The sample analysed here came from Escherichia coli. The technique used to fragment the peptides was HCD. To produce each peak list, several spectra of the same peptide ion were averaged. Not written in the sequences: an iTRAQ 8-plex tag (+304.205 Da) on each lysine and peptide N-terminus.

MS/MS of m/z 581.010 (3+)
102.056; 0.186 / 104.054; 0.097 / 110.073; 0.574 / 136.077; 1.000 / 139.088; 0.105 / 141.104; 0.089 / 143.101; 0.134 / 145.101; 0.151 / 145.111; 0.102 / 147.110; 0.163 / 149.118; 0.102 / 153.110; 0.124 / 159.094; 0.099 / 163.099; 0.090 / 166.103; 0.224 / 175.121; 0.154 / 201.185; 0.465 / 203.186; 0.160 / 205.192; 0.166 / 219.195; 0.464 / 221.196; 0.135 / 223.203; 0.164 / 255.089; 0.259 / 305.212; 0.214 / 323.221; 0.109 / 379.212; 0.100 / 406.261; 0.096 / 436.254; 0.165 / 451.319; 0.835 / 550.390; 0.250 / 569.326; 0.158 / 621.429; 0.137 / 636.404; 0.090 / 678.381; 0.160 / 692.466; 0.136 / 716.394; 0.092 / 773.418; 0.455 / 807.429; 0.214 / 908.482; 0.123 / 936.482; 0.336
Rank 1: TYFGYLAAVK (0.99)
Modifications: only the fixed ones
Chemical formula: C70[13C]14H129N17[15N]2O20
From protein: Formate acetyltransferase 1 (pflB, P09373)
Taxon: Escherichia coli
Order not shown by the fragments: none
Fragment ions: 136.077 immonium Y | 305.212 whole tag | 406.261 b1 | 451.319 y1 | 550.390 y2 | 569.326 b2 | 621.429 y3 | 692.466 y4 | 716.394 b3 | 773.418 b4 | 908.482 a5 | 936.482 b5